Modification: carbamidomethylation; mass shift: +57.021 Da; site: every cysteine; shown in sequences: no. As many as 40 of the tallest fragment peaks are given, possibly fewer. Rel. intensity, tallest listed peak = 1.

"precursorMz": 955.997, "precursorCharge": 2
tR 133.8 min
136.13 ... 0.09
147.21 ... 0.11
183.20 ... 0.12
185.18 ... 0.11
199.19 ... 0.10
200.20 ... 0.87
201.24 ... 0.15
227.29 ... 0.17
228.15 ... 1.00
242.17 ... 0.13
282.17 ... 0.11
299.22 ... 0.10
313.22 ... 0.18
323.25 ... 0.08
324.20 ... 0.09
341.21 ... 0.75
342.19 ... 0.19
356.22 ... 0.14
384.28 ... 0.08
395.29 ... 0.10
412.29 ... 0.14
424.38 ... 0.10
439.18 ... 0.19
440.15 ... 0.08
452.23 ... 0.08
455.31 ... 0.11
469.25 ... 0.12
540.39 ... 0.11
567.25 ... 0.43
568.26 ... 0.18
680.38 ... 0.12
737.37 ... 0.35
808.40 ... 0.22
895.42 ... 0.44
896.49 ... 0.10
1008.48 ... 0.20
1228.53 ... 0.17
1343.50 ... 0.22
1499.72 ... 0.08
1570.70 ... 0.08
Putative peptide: NLIAGVN[Deamidated]GYISAGIGAYEK
Confidence: 99%
Modifications: deamidation on N7
Elemental formula: C86H135N21O28
Calculated mass: 1909.9785 Da
Intensity explained: 78%
Backbone bonds with an ion: 14 of 18
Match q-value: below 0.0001
Order not fixed by the main ion series: N1-L2, G8-Y9, G15-A16, Y17-E18
Annotated peaks:
ion	m/z
imm Y	136.13
y1	147.21
a2	200.20
b2	228.15
a3	313.22
b3-H2O	323.25
b3-NH3	324.20
b3	341.21
a4	384.28
b4-NH3	395.29
b4	412.29
y3	439.18
b5-NH3	452.23
b5	469.25
a6	540.39
y5	567.25
y6	680.38
y7	737.37
y8	808.40
y9	895.42
y9 isotope	896.49
y10	1008.48
y12	1228.53
y13	1343.50
y15	1499.72
y16	1570.70

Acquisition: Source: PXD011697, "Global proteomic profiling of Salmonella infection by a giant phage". The sample comes from Salmonella phage SPN3US. Recorded for this sample: material: cells; medium: M9CA medium with glucose. Proteins were cut into peptides with trypsin. Recorded on Orbitrap Fusion Lumos. Expect fragment mass errors of up to 0.5 m/z.